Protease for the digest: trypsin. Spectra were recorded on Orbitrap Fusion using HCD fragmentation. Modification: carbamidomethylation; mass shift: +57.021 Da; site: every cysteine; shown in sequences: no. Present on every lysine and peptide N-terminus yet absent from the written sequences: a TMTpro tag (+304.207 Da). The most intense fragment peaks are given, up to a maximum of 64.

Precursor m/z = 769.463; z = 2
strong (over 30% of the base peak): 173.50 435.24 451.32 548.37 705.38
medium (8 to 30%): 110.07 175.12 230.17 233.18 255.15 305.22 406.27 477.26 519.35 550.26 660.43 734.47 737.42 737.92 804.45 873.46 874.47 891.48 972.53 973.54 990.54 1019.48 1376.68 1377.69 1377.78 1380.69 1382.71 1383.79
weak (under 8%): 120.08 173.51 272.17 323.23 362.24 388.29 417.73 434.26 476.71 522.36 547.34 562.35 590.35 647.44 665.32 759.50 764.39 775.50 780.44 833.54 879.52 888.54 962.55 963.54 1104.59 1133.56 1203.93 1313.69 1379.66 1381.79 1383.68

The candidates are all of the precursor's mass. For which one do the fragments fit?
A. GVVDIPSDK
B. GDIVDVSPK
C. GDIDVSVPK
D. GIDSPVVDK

Candidate C. Matched b and y ions per candidate: 2 for A, 8 for B, 12 for C and 3 for D.

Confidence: 0.90
Annotated peaks: 305.22: tag ion | 362.24: b1 | 451.32: y1 | 477.26: b2 | 548.37: y2 | 562.35: a3 | 590.35: b3 | 647.44: y3 | 705.38: b4 | 734.47: y4 | 804.45: b5 | 833.54: y5 | 873.46: b6-H2O | 874.47: b6-H2O iso1 | 891.48: b6 | 962.55: a7 | 972.53: b7-H2O | 973.54: b7-H2O iso1 | 990.54: b7